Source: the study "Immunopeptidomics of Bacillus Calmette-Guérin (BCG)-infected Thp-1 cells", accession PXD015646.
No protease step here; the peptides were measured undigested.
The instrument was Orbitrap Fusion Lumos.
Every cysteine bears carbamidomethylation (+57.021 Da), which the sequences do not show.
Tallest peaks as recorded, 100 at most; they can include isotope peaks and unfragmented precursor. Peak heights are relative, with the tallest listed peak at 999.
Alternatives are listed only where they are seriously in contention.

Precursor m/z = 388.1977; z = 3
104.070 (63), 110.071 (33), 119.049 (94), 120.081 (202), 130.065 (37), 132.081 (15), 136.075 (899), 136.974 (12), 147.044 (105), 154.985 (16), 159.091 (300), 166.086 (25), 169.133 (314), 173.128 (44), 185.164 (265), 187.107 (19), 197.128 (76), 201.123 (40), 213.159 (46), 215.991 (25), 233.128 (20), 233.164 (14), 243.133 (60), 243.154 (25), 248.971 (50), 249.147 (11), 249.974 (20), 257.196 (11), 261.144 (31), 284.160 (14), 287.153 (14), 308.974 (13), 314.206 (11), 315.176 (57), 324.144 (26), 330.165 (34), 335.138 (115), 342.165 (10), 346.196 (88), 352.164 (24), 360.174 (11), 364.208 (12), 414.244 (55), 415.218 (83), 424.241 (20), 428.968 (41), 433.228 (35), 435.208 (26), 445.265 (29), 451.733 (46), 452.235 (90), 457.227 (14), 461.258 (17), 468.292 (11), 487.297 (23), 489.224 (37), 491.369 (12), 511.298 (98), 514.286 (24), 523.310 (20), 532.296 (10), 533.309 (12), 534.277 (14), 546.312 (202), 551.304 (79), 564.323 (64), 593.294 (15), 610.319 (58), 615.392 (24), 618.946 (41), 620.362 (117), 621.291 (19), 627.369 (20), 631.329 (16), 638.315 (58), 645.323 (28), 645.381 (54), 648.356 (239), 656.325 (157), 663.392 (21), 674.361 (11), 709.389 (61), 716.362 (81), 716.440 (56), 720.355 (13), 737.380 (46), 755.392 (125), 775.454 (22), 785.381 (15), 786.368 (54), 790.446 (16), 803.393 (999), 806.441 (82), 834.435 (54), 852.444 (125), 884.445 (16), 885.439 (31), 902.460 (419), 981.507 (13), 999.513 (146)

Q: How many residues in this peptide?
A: It has 9 residues.

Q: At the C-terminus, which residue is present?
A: It is phenylalanine (F).

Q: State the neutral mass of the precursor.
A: With 1.00728 as the proton mass, (m/z − 1.00728) × 3 = 1161.571 Da.

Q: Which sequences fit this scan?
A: {"YPVSARHWF": "99%"}

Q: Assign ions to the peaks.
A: 803.393 y6+, 136.075 imm(Y), 902.460 y7+, 169.133 int. PV-CO, 159.091 imm(W), 648.356 int. PVSARH, 120.081 imm(F), 999.513 y8+, 511.298 int. PVSAR, 452.235 int. SARH, 716.362 y5+, 197.128 int. PV, 315.176 int. SAR, 414.244 int. VSAR, 786.368 y6-NH3+, 451.733 y7++, 489.224 y3+, 110.071 imm(H), 885.439 y7-NH3+, 645.323 y4+, 324.144 int. HW, 166.086 y1+, 352.164 y2+, 233.128 a2+, 187.107 int. VS, 884.445 y7-H2O+, 785.381 y6-H2O+, 284.160 int. PVS, 981.507 y8-H2O+, 674.361 b6+